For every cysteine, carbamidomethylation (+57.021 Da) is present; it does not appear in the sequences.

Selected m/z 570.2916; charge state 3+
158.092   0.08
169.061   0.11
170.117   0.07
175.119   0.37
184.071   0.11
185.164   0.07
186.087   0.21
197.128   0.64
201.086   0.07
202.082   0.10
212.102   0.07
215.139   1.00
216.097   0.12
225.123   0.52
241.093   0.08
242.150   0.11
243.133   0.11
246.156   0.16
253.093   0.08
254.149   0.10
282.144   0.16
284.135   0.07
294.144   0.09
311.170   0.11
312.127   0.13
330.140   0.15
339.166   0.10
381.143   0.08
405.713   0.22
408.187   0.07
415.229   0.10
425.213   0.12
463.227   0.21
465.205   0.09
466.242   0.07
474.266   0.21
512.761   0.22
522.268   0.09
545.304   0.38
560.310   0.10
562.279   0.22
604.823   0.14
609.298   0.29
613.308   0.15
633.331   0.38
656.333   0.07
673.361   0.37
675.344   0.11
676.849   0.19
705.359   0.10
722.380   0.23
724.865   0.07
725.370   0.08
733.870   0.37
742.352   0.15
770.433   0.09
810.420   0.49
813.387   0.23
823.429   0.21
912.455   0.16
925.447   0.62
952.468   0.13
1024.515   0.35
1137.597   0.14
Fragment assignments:
158.092 y1-NH3
175.119 y1
184.071 internal-GGS-H2O
202.082 internal-GGS
215.139 a2
216.097 internal-SGA
225.123 b2-H2O
242.150 internal-GAL
243.133 b2
253.093 internal-DH
282.144 b3-H2O
339.166 b4-H2O
405.713 y7++
463.227 y8++
474.266 y4
512.761 y9++
545.304 y5
604.823 y11++
609.298 b13-H2O++
633.331 y12++
656.333 y6-NH3
673.361 y6
676.849 y13++
705.359 y14++
724.865 y15-H2O++
725.370 y15-H2O++ isotope
733.870 y15++
810.420 y7
925.447 y8
1024.515 y9
1137.597 y10
Hits:
1. ELGGSGALVDHQAGLER (confidence 99%)
Mods: none; Molecular formula: C71H117N23O26; Calculated mass: 1707.8540 Da; Mass error: -0.6 ppm; Backbone bonds with an ion: 13 of 16; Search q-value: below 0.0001; Protein match: L-ornithine N(alpha)-acyltransferase (SPO1980, Q5LRZ0); Position in protein: 33-49; Protein's organism: Ruegeria pomeroyi; Order not shown by the fragments: E1-L2, G14-E16
Likely co-fragmented peptide: QTVAEFYQR (2+, m/z 571.28): y3 466.242, y4 613.308, y5 742.352, y6 813.387, y7 912.455

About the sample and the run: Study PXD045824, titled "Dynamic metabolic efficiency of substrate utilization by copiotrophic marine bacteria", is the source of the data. Species listed for the study: Alteromonas macleodii and Ruegeria pomeroyi DSS-3. Sample details: strain: DSS-3; material: cells; medium: acetate. Digestion: trypsin. The peptides were measured on Orbitrap Fusion.